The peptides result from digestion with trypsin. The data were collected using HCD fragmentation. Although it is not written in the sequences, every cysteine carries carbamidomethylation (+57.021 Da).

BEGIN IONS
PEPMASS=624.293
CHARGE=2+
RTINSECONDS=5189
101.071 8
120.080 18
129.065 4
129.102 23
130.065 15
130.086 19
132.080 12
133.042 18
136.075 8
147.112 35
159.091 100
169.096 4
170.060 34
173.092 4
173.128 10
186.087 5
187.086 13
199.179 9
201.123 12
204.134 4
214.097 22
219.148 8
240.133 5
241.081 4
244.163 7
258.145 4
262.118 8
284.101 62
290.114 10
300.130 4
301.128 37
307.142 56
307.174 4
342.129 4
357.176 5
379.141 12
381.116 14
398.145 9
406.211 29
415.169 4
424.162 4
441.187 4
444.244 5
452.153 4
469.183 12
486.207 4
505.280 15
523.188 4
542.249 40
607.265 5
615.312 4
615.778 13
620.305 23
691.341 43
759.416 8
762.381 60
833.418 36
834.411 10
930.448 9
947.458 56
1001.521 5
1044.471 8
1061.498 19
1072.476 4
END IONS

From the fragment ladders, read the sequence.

Precursor record: m/z 624.293 | charge 2+ | neutral mass 1246.571 Da.

Beginning at water plus a proton (19.018), read the y ions from the C-terminus:
y1 147.112: +128.094 = K
y2 307.142: +160.030 = C(+57.02)
y3 406.211: +99.069 = V
y4 505.280: +99.069 = V
y5 620.305: +115.025 = D
y6 691.341: +71.036 = A
y7 762.381: +71.040 = A
y8 833.418: +71.037 = A
y9 947.458: +114.040 = N
y10 1061.498: +114.040 = N
Subtracting the last y ion from MH+: 186.08 = W

Reading from the N-terminal end, the b series starts at a proton (1.007):
b2 301.128: +300.121 = possibly H + Y, or N + W (order not shown)
b3 415.169: +114.041 = N
b4 486.207: +71.038 = A

For the matched peptide, WNNAAADVVCK, the calculated mass is 1246.576 Da.

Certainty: very strong, 99%
Assignments: 129.102 = y1-H2O+, 130.086 = y1-NH3+, 133.042 = imm. C(cam), 147.112 = y1+, 159.091 = imm. W, 186.087 = internal-NA, 284.101 = b2-NH3+, 290.114 = y2-NH3+, 300.130 = internal-NNA, 301.128 = b2+, 307.142 = y2+, 357.176 = internal-AADV, 398.145 = b3-NH3+, 406.211 = y3+, 415.169 = b3+, 469.183 = b4-NH3+, 486.207 = b4+, 505.280 = y4+, 615.778 = precursor-NH3++, 620.305 = y5+, 691.341 = y6+, 762.381 = y7+, 833.418 = y8+, 947.458 = y9+, 1044.471 = y10-NH3+, 1061.498 = y10+